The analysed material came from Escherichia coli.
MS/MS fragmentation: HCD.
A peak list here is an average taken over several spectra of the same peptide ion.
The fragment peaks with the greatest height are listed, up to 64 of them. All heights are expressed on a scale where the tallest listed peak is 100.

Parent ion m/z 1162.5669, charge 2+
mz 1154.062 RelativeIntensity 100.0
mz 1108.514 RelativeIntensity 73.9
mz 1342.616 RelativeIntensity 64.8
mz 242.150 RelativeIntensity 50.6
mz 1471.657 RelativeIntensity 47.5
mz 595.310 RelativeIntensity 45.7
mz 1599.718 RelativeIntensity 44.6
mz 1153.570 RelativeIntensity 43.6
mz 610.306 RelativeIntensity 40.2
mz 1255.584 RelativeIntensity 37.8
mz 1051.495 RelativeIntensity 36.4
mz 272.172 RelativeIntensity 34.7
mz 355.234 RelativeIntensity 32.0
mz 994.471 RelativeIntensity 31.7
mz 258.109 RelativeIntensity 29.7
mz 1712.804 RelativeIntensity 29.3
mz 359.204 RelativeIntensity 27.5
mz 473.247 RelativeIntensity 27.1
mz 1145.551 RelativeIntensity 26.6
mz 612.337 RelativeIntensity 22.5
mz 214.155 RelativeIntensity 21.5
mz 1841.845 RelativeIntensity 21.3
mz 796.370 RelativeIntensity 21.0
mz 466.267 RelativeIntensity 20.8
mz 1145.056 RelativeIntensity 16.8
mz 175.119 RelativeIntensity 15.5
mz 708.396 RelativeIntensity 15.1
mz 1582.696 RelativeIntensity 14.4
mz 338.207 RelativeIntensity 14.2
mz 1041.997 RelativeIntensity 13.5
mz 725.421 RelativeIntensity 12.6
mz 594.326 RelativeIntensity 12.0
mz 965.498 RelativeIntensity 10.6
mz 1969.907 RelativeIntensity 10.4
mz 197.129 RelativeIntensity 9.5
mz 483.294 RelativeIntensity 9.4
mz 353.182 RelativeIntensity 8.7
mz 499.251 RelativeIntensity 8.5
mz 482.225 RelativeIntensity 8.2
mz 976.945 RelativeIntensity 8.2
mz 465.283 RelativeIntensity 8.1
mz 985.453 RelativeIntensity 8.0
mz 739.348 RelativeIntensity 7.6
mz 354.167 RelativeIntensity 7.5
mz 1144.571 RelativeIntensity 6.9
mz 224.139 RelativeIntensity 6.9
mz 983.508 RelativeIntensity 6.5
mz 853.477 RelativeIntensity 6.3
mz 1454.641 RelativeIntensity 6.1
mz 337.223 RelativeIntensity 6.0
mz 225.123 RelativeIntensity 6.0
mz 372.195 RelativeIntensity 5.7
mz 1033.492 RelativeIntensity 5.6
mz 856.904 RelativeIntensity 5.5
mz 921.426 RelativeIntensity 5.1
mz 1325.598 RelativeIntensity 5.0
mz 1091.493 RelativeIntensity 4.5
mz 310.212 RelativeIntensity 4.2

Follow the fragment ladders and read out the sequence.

Neutral mass 2323.119 Da (precursor m/z 1162.5669, 2+).

y series, read from the C-terminus, beginning at water plus a proton (19.018):
y1 175.119: +156.101 = R
y2 272.172: +97.053 = P
y3 359.204: +87.032 = S
y4 473.247: +114.043 = N
y5 610.306: +137.059 = H
y6 739.348: +129.042 = E
y7 796.370: +57.022 = G
y9 994.471: +198.101 = a mass that would fit P + T
y10 1051.495: +57.024 = G
y11 1108.514: +57.019 = G
y12 1255.584: +147.070 = F
y13 1342.616: +87.032 = S
y14 1471.657: +129.041 = E
y15 1599.718: +128.061 = Q
y16 1712.804: +113.086 = L/I
y17 1841.845: +129.041 = E
y18 1969.907: +128.062 = Q
What is left from the last y ion to MH+: 354.22 = residues not identified by this step

We read the b series from the N-terminus, starting from a proton (1.007):
b2 242.150: +241.143 = a mass that would fit L/I + Q
b3 355.234: +113.084 = L/I
b4 483.294: +128.060 = Q
b5 612.337: +129.043 = E
b6 725.421: +113.084 = L/I
b7 853.477: +128.056 = Q

Sequence with mass gaps: [241.143]LQELQESFGG[198.101]GEHNSPR. Each L may be isoleucine.

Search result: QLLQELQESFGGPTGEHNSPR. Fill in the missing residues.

QL weighs 241.143, for the gap of 241.143.
PT weighs 198.100, for the gap of 198.101.
Its calculated mass is 2323.119 Da, and the precursor gives 2323.119.

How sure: confident, 99%
Explained peaks: 175.119 [y1], 272.172 [y2], 359.204 [y3], 473.247 [y4], 610.306 [y5], 739.348 [y6], 796.370 [y7], 994.471 [y9], 1051.495 [y10], 1108.514 [y11], 1255.584 [y12], 1342.616 [y13], 1471.657 [y14], 1599.718 [y15], 1712.804 [y16], 856.904 [y16++], 1841.845 [y17], 921.426 [y17++], 1969.907 [y18], 985.453 [y18++], 1041.997 [y19++], 242.150 [b2], 355.234 [b3], 483.294 [b4], 612.337 [b5], 725.421 [b6], 853.477 [b7], 1091.493 [y11-NH3], 1325.598 [y13-NH3], 1454.641 [y14-NH3], 1582.696 [y15-NH3], 976.945 [y18-NH3++], 224.139 [b2-H2O], 225.123 [b2-NH3], 337.223 [b3-H2O], 338.207 [b3-NH3], 465.283 [b4-H2O], 466.267 [b4-NH3], 594.326 [b5-H2O], 595.310 [b5-NH3], 708.396 [b6-NH3], 965.498 [b8-NH3], 214.155 [a2], 1153.570 [p-H2O++], 1154.062 [p-NH3++], 258.109 [int(QE)], 499.251 [int(QELQ)]